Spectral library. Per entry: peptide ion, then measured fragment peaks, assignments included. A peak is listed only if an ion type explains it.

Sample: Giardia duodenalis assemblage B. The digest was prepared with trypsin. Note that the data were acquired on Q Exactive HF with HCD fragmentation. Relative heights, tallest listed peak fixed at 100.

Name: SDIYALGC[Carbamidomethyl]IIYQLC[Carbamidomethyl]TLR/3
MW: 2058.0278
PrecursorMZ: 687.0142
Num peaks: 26
157.133 10 int AL-CO
175.120 23 y1
185.128 12 int AL
203.065 14 b2
215.139 8 int TL
218.060 19 int GC[Carbamidomethyl]
235.107 9 int YA
249.158 12 int IY-CO
277.153 9 int IY
288.203 10 y2
292.128 10 int YQ
316.150 19 b3
331.143 30 int LGC[Carbamidomethyl]
348.191 10 int IYA
389.249 11 y3
444.225 11 int LGC[Carbamidomethyl]I
532.243 10 b5-H2O
549.281 34 y4
550.255 16 b5
662.364 46 y5
773.396 10 y6-NH3
790.425 44 y6
880.387 8 b8
953.487 100 y7
1066.571 42 y8
1396.698 8 y11
P(correct): 0.99

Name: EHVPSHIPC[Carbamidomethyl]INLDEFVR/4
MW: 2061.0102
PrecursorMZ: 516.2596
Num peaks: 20
175.119 78 y1
228.134 25 int IN
249.098 42 b2-H2O
257.163 16 y2-NH3
258.090 31 int PC[Carbamidomethyl]
267.108 73 b2
274.187 60 y2
348.165 25 b3-H2O
366.177 69 b3
400.707 15 b7++
421.256 65 y3
435.235 30 int PSHI
485.215 24 int PC[Carbamidomethyl]IN
520.243 19 b9-H2O++
529.247 71 b9++
532.290 23 y4-H2O
550.299 100 y4
665.324 90 y5
778.410 26 y6
800.404 45 b7
P(correct): 0.99

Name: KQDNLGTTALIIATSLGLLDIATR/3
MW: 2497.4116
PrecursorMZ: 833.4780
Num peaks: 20
175.119 18 y1
227.174 10 int LI
276.168 9 y2
298.211 12 int ALI
347.203 13 y3
456.233 15 b9-H2O++
460.286 26 y4
465.238 15 b9++
521.780 12 b10++
575.313 27 y5
578.321 23 b11++
634.861 15 b12++
688.398 28 y6
801.480 15 y7
858.503 100 y8
971.576 22 y9
1042.548 34 b10
1058.605 21 y10
1155.640 40 b11
1230.703 16 y12
P(correct): 0.99

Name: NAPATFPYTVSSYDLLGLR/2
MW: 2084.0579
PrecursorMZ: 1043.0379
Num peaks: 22
158.093 5 a2
169.097 15 int AP
175.119 6 y1
186.088 5 b2
252.134 24 int PAT-H2O
270.145 19 int PAT
283.141 8 b3
345.226 4 y3
354.177 3 b4
417.211 8 int PATF
571.393 11 y5
584.285 9 b6-H2O
602.297 6 b6
742.390 6 y13++
950.486 5 y17++
1023.547 15 y9
1122.610 10 y10
1223.666 9 y11
1386.727 7 y12
1483.779 100 y13
1630.843 13 y14
1731.882 7 y15
P(correct): 0.99